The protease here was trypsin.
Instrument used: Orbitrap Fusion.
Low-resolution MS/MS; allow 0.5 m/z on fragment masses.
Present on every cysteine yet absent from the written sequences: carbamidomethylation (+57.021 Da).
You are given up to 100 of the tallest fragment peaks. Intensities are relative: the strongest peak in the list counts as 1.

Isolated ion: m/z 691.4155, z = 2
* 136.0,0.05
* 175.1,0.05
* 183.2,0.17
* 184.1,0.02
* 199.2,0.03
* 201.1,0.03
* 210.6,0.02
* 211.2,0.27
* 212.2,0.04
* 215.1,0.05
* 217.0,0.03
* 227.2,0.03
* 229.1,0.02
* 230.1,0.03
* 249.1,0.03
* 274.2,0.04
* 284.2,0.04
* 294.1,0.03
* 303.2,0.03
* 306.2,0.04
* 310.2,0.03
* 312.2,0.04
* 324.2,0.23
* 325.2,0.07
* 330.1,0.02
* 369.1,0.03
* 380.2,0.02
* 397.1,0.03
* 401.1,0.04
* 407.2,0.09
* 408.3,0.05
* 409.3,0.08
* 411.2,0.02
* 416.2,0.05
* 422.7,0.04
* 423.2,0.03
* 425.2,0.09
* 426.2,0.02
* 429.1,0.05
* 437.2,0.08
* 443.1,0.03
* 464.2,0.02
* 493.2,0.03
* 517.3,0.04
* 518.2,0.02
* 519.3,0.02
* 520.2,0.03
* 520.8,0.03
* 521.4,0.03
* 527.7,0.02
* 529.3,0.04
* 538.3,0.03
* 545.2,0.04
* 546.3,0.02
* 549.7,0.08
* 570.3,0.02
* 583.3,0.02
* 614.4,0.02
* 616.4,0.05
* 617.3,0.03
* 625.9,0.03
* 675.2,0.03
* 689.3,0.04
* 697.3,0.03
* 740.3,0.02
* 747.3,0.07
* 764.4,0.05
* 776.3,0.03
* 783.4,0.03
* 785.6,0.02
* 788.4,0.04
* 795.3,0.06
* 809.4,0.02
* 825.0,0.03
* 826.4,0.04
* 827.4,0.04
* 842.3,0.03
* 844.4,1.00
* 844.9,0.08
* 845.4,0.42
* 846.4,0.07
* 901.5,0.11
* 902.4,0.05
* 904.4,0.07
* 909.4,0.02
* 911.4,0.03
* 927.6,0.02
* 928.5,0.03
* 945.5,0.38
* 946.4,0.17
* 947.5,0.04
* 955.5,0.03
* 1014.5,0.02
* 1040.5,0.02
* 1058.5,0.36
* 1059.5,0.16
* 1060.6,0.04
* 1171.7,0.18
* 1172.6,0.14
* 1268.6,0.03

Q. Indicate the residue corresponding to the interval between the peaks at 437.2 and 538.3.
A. Taking the difference yields 101.1, in agreement with threonine (T), residue mass 101.0.

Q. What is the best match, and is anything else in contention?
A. LPLLTPMSIIAGR
Chance of being right: 0.99
Lower-ranked matches: none

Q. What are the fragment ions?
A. 175.1 (y1+); 183.2 (a2+); 211.2 (b2+); 215.1 (y2-NH3+); 303.2 (y3+); 306.2 (b3-H2O+); 324.2 (b3+); 409.3 (a4+); 416.2 (y4+); 437.2 (b4+); 529.3 (y5+); 538.3 (b5+); 616.4 (y6+); 826.4 (y8-H2O+); 827.4 (y8-NH3+); 844.4 (y8+); 927.6 (y9-H2O+); 928.5 (y9-NH3+); 945.5 (y9+); 946.4 (y9+ M+1); 1058.5 (y10+); 1059.5 (y10+ M+1); 1171.7 (y11+); 1172.6 (y11+ M+1)

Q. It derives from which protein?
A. Alanine dehydrogenase (Tery_3174, Q10ZM3), residues 126 to 138.

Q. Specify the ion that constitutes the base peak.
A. m/z 844.4: y8+, the last 8 residues (PMSIIAGR), charge 1+.